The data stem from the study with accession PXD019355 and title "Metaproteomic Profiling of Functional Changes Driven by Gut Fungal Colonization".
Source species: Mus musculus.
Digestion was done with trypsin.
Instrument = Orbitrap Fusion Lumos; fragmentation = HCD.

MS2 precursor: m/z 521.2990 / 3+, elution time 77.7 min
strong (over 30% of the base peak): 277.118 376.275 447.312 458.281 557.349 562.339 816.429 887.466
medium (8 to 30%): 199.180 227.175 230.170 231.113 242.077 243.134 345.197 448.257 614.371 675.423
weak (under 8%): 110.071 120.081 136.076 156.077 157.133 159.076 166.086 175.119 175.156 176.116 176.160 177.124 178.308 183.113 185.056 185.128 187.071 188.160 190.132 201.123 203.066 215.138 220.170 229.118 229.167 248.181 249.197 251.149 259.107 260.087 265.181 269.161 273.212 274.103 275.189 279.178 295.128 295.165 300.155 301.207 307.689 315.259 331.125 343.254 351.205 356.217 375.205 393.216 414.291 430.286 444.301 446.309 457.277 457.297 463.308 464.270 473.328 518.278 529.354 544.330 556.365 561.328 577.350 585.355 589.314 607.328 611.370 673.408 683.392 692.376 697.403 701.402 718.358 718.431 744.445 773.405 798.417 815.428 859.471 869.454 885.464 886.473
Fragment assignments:
376.275: y1 +K(tmt)
447.312: y2 +A
562.339: y3 +D
675.423: y4 +L
345.197: b1 +(tmt)-D
458.281: b2 +L
557.349: b3 +V
614.371: b4 +G
701.402: b5 +S
816.429: b6 +D
887.466: b7 +A
544.330: y3-H2O
683.392: b5-H2O
798.417: b6-H2O
869.454: b7-H2O
430.286: a2
529.354: a3
673.408: a5
859.471: a7
157.133: internal AL-CO
159.076: internal DA-CO
185.056: internal SD-H2O
185.128: internal AL
187.071: internal DA
201.123: internal LD-CO
203.066: internal SD
229.118: internal LD
242.077: internal GSD-H2O
260.087: internal GSD
274.103: internal SDA
300.155: internal DAL
331.125: internal GSDA
230.170: whole tag
Best candidate: (tmt)-DLVGSDALDAK(tmt)
Confidence in the match: 0.99
Modifications: a TMT 6/10/11-plex tag on the N-terminus and a TMT 6/10/11-plex tag on K11 | Elemental formula: C62[13C]8H118N14[15N]2O23 | Calculated monoisotopic mass: 1560.8765 Da | Share of listed intensity explained: 69% | Bonds covered: 10 of 10 | Measured neutral mass: 1560.875 Da